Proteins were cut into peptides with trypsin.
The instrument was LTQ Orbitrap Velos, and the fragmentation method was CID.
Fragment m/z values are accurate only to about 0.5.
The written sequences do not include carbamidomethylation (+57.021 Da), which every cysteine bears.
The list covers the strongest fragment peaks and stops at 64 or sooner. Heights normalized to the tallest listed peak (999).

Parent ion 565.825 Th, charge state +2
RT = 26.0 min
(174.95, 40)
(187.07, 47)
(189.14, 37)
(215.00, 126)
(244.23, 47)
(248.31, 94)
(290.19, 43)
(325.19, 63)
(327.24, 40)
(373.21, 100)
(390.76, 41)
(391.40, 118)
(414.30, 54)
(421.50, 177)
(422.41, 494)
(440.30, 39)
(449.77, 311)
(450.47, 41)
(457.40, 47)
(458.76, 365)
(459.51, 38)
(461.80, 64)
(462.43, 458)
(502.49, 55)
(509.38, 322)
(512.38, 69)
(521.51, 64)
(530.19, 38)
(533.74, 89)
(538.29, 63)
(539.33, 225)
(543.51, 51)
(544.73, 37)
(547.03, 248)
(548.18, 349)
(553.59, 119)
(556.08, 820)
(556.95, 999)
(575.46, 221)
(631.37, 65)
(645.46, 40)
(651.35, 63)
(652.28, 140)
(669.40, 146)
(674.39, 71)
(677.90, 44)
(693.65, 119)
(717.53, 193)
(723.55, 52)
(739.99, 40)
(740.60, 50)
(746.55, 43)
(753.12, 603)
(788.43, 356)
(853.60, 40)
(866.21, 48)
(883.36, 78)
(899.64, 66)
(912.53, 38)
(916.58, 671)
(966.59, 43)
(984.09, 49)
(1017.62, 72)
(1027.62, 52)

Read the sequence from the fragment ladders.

Precursor m/z = 565.825, charge = 2+, neutral mass = 1129.635 Da.

Reading from the C-terminal end, the y series starts at water plus a proton (19.018):
y2 248.31: +229.29 = possibly D + N, or K/Q + T
y 391.40: +143.09 = a gap that this step does not resolve
y 462.43: +71.03 = A
y 575.46: +113.03 = L/I
y 674.39: +98.93 = V
y 788.43: +114.04 = N
y 916.58: +128.15 = K/Q
y 1017.62: +101.04 = T
MH+ exceeds the last y ion by 113.02, corresponding to L/I

Take a proton (1.007) as the start and read the b series from the N-terminus:
b2 215.00: +213.99 = possibly D + V, or L/I + T
b4 457.40: +242.40 = possibly E + L/I, or K/Q + N
b6 669.40: +212.00 = possibly D + P, or L/I + V
b7 740.60: +71.20 = A
From: last b ion; to: whole peptide (MH+ - H2O); difference: 372.03 = a mass that would fit W + W

Reading, N- to C-terminus: LT(K/Q)NVLA[gap 143.09][gap 229.29] (unresolved stretches are given as masses). Mass does not tell L from I, so L stands for either.

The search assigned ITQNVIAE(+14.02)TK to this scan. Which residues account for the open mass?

- E(+14.02): calculated 143.058, observed 143.09
- TK: calculated 229.143, observed 229.29
The peptide's calculated mass is 1129.634 Da.

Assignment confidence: fairly confident
Peak labels: 187.07 is a2 | 215.00 is b2 | 248.31 is y2 | 325.19 is b3-H2O | 373.21 is y3-H2O | 391.40 is y3 | 440.30 is b4-NH3 | 457.40 is b4 | 458.76 is y8++ | 462.43 is y4 | 509.38 is y9++ | 538.29 is b5-H2O | 539.33 is b5-NH3 | 556.95 is parent-H2O++ | 575.46 is y5 | 651.35 is b6-H2O | 652.28 is b6-NH3 | 669.40 is b6 | 674.39 is y6 | 723.55 is b7-NH3 | 740.60 is b7 | 788.43 is y7 | 899.64 is y8-NH3 | 916.58 is y8 | 966.59 is b9-H2O | 1017.62 is y9